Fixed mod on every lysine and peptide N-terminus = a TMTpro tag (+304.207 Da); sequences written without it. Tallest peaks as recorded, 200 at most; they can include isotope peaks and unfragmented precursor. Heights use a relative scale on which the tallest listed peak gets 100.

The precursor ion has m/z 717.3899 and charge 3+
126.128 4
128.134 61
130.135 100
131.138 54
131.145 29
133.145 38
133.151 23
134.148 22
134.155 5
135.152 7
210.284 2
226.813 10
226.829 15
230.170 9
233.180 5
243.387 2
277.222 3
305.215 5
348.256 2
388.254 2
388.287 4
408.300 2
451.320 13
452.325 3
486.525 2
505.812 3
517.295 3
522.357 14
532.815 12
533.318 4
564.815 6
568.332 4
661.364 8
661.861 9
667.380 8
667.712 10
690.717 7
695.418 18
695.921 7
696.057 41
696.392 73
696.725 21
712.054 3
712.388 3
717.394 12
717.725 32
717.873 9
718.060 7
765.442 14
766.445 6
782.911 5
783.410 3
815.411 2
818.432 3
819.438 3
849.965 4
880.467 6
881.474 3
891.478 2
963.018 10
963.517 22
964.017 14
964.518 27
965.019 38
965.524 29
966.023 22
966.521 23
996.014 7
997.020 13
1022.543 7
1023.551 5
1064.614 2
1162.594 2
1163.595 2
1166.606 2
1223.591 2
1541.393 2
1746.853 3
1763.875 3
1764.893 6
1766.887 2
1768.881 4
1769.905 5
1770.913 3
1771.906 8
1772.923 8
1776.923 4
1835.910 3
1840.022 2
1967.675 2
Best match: M[Oxidation]EKDAADNEAK
Estimated confidence: strong, 90%
Elemental formula: C72[13C]21H155N17[15N]6O31S | Precursor mass error: -1.3 ppm | Explained intensity: 54% | Order taken from the database: E2-D4, N8-E9
Fragment assignments: 130.135 [tag reporter], 696.392 [precursor-CH4SO^3 M+1], 128.134 [tag reporter], 131.138 [tag reporter], 696.057 [precursor-CH4SO^3], 133.145 [tag reporter], 131.145 [tag reporter], 133.151 [tag reporter], 134.148 [tag reporter], 696.725 [precursor-CH4SO^3 M+2], 522.357 [y2], 765.442 [y4], 451.320 [y1], 717.394 [precursor^3], 1022.543 [y7], 135.152 [tag reporter], 564.815 [b4^2], 766.445 [y4 M+1], 880.467 [y5], 305.215 [intact tag], 1023.551 [y7 M+1], 134.155 [tag reporter], 849.965 [y10^2], 126.128 [tag reporter], 517.295 [b2-CH4SO], 452.325 [y1 M+1], 881.474 [y5 M+1]

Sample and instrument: Proteins were digested with trypsin. Mass spectrometer used: Orbitrap Fusion Lumos.